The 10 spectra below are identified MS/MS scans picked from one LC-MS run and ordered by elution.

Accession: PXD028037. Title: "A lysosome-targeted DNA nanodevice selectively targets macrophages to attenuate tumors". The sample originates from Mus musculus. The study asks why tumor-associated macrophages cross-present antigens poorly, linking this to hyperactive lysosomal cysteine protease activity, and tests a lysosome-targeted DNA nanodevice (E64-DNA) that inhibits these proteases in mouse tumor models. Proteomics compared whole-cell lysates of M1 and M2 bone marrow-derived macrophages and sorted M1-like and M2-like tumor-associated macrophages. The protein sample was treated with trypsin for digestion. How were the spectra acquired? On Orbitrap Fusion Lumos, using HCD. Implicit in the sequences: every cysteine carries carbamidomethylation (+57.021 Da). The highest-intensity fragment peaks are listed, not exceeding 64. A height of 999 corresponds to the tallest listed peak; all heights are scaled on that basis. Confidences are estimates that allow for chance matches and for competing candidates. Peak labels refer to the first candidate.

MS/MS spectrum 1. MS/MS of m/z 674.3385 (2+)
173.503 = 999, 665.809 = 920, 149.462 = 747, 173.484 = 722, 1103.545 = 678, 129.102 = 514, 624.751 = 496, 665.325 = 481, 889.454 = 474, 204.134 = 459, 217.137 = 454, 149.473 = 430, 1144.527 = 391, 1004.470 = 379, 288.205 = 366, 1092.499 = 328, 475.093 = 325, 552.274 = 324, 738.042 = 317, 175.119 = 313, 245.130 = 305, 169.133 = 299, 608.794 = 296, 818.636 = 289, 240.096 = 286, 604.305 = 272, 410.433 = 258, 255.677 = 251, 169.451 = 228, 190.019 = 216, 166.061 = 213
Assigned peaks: 204.134 -> y2 | 889.454 -> y8 | 1004.470 -> y9 | 1103.545 -> y10 | 552.274 -> y10++ | 245.130 -> b2 | 1144.527 -> b10 | 129.102 -> y1-H2O | 608.794 -> y11-H2O++ | 217.137 -> a2 | 665.325 -> parent-H2O++
Match: LMVDGDRNKDGK
Reliability: 90%
Chemical formula: C54H94N18O20S | Backbone bonds with an ion: 4 of 11 | Protein: Plastin-3 (Pls3, Q99K51) | Location: 60-71 | Organism: Mus musculus | Stretches of unproven order: L1-M2, G5-D10, G11-K12

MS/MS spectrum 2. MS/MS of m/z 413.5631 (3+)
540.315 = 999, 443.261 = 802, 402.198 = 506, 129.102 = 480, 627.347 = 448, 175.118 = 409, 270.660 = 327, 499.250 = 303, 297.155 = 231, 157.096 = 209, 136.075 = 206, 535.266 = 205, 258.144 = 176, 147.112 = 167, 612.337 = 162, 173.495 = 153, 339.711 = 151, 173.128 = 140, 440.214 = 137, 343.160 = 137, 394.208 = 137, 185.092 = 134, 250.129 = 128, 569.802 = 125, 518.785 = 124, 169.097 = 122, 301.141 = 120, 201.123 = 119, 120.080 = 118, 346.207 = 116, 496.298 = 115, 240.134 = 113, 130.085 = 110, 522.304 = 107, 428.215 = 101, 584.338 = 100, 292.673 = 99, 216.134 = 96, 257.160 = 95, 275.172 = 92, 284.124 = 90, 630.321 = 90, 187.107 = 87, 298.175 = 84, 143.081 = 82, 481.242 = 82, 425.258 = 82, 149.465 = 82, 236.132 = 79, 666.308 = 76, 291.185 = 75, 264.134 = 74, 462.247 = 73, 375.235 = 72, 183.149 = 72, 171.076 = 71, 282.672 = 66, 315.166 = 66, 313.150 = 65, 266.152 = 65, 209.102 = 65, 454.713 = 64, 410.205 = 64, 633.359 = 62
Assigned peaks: 147.112 -> y1 | 275.172 -> y2 | 346.207 -> y3 | 443.261 -> y4 | 540.315 -> y5 | 270.660 -> y5++ | 627.347 -> y6 | 216.134 -> b2 | 402.198 -> b4 | 499.250 -> b5 | 250.129 -> b5++ | 612.337 -> b6 | 129.102 -> y1-H2O | 130.085 -> y1-NH3 | 257.160 -> y2-H2O | 258.144 -> y2-NH3 | 313.150 -> b3-H2O | 481.242 -> b5-H2O | 584.338 -> a6 | 157.096 -> int SP-CO | 169.097 -> int AP | 173.128 -> int IS-CO | 185.092 -> int SP | 201.123 -> int IS | 266.152 -> int PPA | 284.124 -> int DAP | 297.155 -> int PAQ | 298.175 -> int PIS | 315.166 -> int KDA | 394.208 -> int PPAQ
Match: SKDAPISPPAQK
Reliability: 99%
Chemical formula: C54H91N15O18 | Backbone bonds with an ion: 9 of 11 | Protein: Rho GTPase-activating protein 25 (Arhgap25, Q8BYW1) | Location: 357-368 | Organism: Mus musculus | Stretches of unproven order: S1-K2, D3-A4

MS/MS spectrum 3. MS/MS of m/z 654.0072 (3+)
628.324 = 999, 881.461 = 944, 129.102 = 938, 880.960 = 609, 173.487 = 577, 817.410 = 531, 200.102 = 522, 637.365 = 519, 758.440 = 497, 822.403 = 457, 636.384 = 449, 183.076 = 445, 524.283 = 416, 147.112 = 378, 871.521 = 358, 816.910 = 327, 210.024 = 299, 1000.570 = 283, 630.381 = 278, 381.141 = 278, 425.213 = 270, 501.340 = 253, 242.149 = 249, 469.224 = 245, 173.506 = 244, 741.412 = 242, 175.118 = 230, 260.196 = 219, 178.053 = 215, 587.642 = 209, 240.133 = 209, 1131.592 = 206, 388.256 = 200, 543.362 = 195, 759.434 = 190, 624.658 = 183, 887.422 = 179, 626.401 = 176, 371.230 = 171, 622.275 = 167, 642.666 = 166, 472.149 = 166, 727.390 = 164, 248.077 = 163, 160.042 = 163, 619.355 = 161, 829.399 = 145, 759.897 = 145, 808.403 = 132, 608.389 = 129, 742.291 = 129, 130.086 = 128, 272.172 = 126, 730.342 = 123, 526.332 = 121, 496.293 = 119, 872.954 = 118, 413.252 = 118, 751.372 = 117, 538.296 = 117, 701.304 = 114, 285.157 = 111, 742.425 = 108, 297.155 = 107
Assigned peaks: 147.112 -> y1 | 260.196 -> y2 | 388.256 -> y3 | 501.340 -> y4 | 630.381 -> y5 | 758.440 -> y6 | 871.521 -> y7 | 1000.570 -> y8 | 1131.592 -> y9 | 816.910 -> y13++ | 880.960 -> y14++ | 587.642 -> y14+++ | 200.102 -> b2 | 701.304 -> b6 | 829.399 -> b7 | 730.342 -> b12++ | 129.102 -> y1-H2O | 130.086 -> y1-NH3 | 371.230 -> y3-NH3 | 741.412 -> y6-NH3 | 808.403 -> y13-NH3++ | 183.076 -> b2-NH3 | 425.213 -> b4-H2O | 817.410 -> y13++ iso1 | 881.461 -> y14++ iso1
Match: AQKDEEKMEIQEIQLK
Reliability: 99%
Chemical formula: C83H142N22O30S | Backbone bonds with an ion: 12 of 15 | Protein: Tropomyosin alpha-1 chain (Tpm1, P58771) | Location: 134-149 | Organism: Mus musculus | Stretches of unproven order: A1-Q2, D4-E6

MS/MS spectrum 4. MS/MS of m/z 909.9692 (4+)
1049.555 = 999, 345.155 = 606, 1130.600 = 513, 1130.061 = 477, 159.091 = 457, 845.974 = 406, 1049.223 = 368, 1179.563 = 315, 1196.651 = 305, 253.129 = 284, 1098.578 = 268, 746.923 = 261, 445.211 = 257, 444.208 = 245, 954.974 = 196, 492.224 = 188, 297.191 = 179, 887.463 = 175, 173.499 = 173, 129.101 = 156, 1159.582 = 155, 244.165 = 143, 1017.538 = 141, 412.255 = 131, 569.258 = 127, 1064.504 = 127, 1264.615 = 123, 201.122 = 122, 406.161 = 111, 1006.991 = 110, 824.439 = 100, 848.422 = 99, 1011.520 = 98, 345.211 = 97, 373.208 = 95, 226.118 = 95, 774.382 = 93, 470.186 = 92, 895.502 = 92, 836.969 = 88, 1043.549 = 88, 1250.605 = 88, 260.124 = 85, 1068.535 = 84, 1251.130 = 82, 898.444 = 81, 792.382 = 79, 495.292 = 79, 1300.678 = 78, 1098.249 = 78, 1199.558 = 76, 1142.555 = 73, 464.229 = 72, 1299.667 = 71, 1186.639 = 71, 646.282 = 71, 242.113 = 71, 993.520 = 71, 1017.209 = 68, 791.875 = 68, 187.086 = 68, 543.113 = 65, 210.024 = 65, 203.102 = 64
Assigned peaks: 244.165 -> y2 | 412.255 -> y4 | 1196.651 -> y12 | 746.923 -> y15++ | 845.974 -> y17++ | 895.502 -> y18++ | 1186.639 -> y23++ | 1049.223 -> y30+++ | 1098.249 -> y31+++ | 345.155 -> b3 | 492.224 -> b4 | 129.101 -> y1-H2O | 297.191 -> y3-H2O | 836.969 -> y17-H2O++ | 1064.504 -> b19-NH3++ | 464.229 -> a4 | 242.113 -> int TSA-H2O | 260.124 -> int TSA | 373.208 -> int LTSA | 470.186 -> int PENE | 495.292 -> int PTPAK | 569.258 -> int PENEV | 646.282 -> int PANYAE | 159.091 -> W immonium | 1049.555 -> y30+++ iso1 | 1098.578 -> y31+++ iso1
Match: TGWFPANYAEKIPENEVPTPAKPVTDLTSAPAPK
Reliability: 90%
Chemical formula: C167H254N40O51 | Backbone bonds with an ion: 9 of 33 | Protein: Intersectin-1 (Itsn1, Q9Z0R4) | Location: 786-819 | Organism: Mus musculus | Stretches of unproven order: T1-W3, P5-K11, I12-E16, P18-T19, P20-K22, P23-A30, P31-A32, P33-K34

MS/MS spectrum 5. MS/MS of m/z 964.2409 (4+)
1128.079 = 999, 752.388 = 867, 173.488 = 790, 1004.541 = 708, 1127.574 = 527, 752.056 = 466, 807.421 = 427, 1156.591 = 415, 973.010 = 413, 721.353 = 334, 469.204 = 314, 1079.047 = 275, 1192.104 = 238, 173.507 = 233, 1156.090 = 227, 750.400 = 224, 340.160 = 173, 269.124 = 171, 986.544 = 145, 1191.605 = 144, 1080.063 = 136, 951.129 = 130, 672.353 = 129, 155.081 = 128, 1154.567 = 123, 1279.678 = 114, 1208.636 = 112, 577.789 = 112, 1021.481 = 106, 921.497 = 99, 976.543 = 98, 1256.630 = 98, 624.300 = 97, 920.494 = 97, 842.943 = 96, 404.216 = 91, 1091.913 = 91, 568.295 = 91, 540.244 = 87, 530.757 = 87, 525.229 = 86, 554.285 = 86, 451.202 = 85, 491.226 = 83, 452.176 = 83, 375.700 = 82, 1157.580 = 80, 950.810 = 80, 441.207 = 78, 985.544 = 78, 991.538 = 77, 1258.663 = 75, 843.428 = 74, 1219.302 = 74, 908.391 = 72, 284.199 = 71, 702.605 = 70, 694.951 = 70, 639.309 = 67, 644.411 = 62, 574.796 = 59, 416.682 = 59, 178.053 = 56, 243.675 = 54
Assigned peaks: 554.285 -> y4 | 750.400 -> y6 | 375.700 -> y6++ | 807.421 -> y7 | 404.216 -> y7++ | 920.494 -> y8 | 991.538 -> y9 | 973.010 -> y18++ | 1079.047 -> y20++ | 1127.574 -> y21++ | 752.056 -> y21+++ | 1156.090 -> y22++ | 1191.605 -> y23++ | 950.810 -> y28+++ | 284.199 -> b3 | 1004.541 -> b11 | 986.544 -> b11-H2O | 976.543 -> a11 | 269.124 -> int PGN | 340.160 -> int PGNA | 469.204 -> int PGNAE | 525.229 -> int PPGEGS | 540.244 -> int PGNAEA | 752.388 -> y21+++ iso1 | 921.497 -> y8 iso1 | 1128.079 -> y21++ iso1 | 1156.591 -> y22++ iso1 | 1192.104 -> y23++ iso1
Match: LGLPPGEGSPVPGNAEAGPPDPDESAVLLEAIGPVHQNR
Reliability: 90%
Chemical formula: C168H265N47O57 | Backbone bonds with an ion: 12 of 38 | Protein: Phostensin (Ppp1r18, Q8BQ30) | Location: 51-89 | Organism: Mus musculus | Stretches of unproven order: L1-L3, P4-V11, P12-E16, P20-D21, P22-E30, P34-V35, H36-R39

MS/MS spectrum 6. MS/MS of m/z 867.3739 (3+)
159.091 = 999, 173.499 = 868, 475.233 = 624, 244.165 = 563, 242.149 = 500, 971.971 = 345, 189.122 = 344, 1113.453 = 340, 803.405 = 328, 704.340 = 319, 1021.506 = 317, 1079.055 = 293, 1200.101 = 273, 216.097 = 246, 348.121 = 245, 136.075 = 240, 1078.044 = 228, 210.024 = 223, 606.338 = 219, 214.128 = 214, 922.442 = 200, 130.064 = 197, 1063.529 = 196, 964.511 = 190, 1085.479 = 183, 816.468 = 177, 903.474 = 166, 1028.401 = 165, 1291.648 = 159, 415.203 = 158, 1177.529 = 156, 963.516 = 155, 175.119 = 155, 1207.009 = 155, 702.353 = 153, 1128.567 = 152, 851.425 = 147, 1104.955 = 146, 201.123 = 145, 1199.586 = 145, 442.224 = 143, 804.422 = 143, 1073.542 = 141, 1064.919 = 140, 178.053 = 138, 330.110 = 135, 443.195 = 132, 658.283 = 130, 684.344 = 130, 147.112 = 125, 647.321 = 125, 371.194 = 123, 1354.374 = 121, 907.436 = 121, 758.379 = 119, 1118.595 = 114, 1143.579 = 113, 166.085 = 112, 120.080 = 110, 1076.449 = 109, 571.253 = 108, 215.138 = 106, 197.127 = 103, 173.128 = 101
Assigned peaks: 189.122 -> y2 | 214.128 -> b2 | 606.338 -> b6 | 816.468 -> b8 | 1028.401 -> b19++ | 1113.453 -> b21++ | 120.080 -> F immonium | 159.091 -> W immonium
Match: GRPPPTPLFGDDDDDDDDDIGWLG
Reliability: 90%
Chemical formula: C112H158N28O44 | Backbone bonds with an ion: 6 of 23 | Protein: FK506-binding protein 15 (Fkbp15, Q6P9Q6) | Location: 1193-1216 | Organism: Mus musculus | Stretches of unproven order: G1-R2, P3-T6, P7-L8, F9-D19, I20-G21, L23-G24

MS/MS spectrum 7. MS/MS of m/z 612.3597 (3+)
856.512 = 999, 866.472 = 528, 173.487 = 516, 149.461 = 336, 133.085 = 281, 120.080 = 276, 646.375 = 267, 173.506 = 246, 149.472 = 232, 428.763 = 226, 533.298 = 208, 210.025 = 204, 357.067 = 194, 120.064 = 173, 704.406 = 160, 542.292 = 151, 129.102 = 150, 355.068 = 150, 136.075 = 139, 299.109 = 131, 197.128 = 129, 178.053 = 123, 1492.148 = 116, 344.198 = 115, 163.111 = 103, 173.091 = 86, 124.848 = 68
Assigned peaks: 533.298 -> y5 | 646.375 -> y6 | 856.512 -> y8 | 428.763 -> y8++ | 542.292 -> b6 | 866.472 -> b9 | 129.102 -> y1-H2O
Match: KEGGLGPLNIPLLADVTK
Reliability: 90%
Chemical formula: C83H143N21O25 | Backbone bonds with an ion: 5 of 17 | Protein: Peroxiredoxin-2 (Prdx2, Q61171) | Location: 92-109 | Organism: Mus musculus | Stretches of unproven order: K1-G6, P7-N9, P11-L12, A14-K18

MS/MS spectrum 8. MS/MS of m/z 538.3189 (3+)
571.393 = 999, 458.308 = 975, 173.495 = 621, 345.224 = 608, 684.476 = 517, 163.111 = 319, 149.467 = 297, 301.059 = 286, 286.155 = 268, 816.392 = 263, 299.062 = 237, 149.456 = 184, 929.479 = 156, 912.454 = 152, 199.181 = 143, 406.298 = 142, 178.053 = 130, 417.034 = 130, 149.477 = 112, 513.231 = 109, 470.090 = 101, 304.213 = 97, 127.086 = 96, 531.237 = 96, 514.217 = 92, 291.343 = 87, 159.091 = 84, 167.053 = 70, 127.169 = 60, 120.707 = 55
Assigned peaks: 345.224 -> y3 | 458.308 -> y4 | 571.393 -> y5 | 684.476 -> y6 | 286.155 -> b2 | 816.392 -> b7 | 929.479 -> b8 | 912.454 -> b8-NH3 | 159.091 -> W immonium
Match: VWINTSDIILIGLR
Reliability: 90%
Chemical formula: C75H125N19O20 | Backbone bonds with an ion: 6 of 13 | Stretches of unproven order: V1-W2, I3-D7, G12-R14

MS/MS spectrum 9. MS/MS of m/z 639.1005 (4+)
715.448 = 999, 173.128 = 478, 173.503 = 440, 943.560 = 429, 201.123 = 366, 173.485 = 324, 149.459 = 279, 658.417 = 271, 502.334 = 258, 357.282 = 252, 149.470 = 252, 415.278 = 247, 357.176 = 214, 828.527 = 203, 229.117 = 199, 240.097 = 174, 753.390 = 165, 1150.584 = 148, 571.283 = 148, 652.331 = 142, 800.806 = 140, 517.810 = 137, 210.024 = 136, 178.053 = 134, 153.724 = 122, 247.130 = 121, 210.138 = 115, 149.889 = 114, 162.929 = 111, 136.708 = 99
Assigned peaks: 502.334 -> y4 | 658.417 -> y6 | 715.448 -> y7 | 828.527 -> y8 | 943.560 -> y9 | 201.123 -> b2 | 571.283 -> b6 | 652.331 -> b7-H2O | 753.390 -> b8-H2O | 173.128 -> a2 | 229.117 -> int VE | 357.176 -> int VEQ
Match: TVASPDVTVEAAVEQIDIGGVTLLR
Reliability: 90%
Chemical formula: C111H189N29O39 | Backbone bonds with an ion: 7 of 24 | Protein: Bifunctional purine biosynthesis protein ATIC (Atic, Q9CWJ9) | Location: 109-133 | Organism: Mus musculus | Stretches of unproven order: T1-V2, A3-D6, V7-I16, G20-V21, T22-R25

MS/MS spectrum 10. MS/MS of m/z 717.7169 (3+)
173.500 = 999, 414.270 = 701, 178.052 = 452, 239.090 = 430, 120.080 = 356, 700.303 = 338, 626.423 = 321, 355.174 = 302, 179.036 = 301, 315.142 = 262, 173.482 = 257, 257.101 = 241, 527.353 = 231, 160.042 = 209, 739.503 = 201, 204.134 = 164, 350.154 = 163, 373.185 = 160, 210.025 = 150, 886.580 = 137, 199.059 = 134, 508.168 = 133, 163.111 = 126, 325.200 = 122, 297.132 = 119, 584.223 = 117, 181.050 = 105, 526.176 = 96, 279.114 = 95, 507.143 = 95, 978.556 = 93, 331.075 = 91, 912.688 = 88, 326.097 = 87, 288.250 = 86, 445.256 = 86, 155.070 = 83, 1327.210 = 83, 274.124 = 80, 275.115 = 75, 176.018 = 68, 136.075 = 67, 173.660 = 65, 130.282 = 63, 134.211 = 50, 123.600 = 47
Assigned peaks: 204.134 -> y2 | 414.270 -> y4 | 527.353 -> y5 | 626.423 -> y6 | 739.503 -> y7 | 886.580 -> y8 | 279.114 -> b2 | 350.154 -> b3 | 120.080 -> F immonium
Match: FMALICEASGGGAFLVLPLGK
Reliability: 90%
Chemical formula: C99H159N23O26S2 | Backbone bonds with an ion: 8 of 20 | Protein: Coronin-1A (Coro1a, O89053) | Location: 46-66 | Organism: Mus musculus | Stretches of unproven order: F1-M2, L4-A13, P18-L19, G20-K21